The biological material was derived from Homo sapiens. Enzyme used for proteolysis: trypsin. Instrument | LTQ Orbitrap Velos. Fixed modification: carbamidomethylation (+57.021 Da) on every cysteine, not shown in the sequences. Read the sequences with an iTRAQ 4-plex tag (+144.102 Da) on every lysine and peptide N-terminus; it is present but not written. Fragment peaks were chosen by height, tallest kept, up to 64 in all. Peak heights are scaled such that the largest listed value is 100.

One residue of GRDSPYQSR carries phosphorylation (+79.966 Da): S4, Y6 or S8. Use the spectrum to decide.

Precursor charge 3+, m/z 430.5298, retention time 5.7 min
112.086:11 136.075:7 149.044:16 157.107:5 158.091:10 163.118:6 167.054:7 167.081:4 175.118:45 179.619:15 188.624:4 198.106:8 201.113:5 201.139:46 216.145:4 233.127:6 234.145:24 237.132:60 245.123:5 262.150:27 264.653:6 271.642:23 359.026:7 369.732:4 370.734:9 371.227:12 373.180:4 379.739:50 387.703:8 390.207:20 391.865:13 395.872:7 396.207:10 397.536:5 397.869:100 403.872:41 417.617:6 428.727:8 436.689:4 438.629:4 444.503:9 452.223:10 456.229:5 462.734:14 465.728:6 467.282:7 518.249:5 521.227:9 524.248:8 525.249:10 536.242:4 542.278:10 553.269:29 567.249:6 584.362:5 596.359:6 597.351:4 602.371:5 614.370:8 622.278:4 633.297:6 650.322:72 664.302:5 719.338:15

GRDS[Phospho]PYQSR, with S4 as the site. S4 accounts for y4 at 553.269 and y5 at 650.322, which Y6 cannot do. The modification must be on S4, not on S8, to fit y2 at 262.150, y4 at 553.269 and y5 at 650.322.

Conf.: 99%
Peak annotations: 175.118 = y1 | 262.150 = y2 | 390.207 = y3 | 553.269 = y4 | 650.322 = y5 | 179.619 = b2^2 | 237.132 = b3^2 | 157.107 = y1-H2O | 158.091 = y1-NH3 | 245.123 = y2-NH3 | 373.180 = y3-NH3 | 536.242 = y4-NH3 | 633.297 = y5-NH3 | 719.338 = y6-H3PO4 | 456.229 = b3-NH3 | 542.278 = b4-H3PO4 | 271.642 = b4-H3PO4^2 | 465.728 = b7-H3PO4^2 | 397.869 = prec-H3PO4^3 | 112.086 = immonium R-NH3 | 136.075 = immonium Y